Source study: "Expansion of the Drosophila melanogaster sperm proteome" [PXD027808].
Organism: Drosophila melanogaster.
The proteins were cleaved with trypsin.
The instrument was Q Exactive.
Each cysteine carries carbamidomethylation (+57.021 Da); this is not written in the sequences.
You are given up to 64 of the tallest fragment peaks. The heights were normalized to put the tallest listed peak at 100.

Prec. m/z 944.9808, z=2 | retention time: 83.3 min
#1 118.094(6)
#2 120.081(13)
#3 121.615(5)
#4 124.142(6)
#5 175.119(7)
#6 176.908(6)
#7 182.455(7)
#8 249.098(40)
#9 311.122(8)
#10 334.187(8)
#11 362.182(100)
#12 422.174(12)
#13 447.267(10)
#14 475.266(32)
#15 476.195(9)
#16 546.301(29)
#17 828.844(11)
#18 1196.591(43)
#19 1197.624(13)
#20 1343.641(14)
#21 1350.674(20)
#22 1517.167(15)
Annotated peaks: 175.119 (y1); 1343.641 (y12); 249.098 (b2); 362.182 (b3); 475.266 (b4); 546.301 (b5); 1350.674 (y13-CH4SO); 334.187 (a3); 447.267 (a4); 120.081 (imm. F)
Call: [Gln->pyro-Glu]-QHLIAM[Oxidation]GATSSMNIFLR, more likely than not, 75%; alternatively [Gln->pyro-Glu]-QHLIAMGATSSM[Oxidation]NIFLR, less likely, 15%
Too few site-determining ions to place the modification firmly.
Source protein: Male fertility factor kl3 (kl-3, A8Y5B7) | Protein's organism: Drosophila melanogaster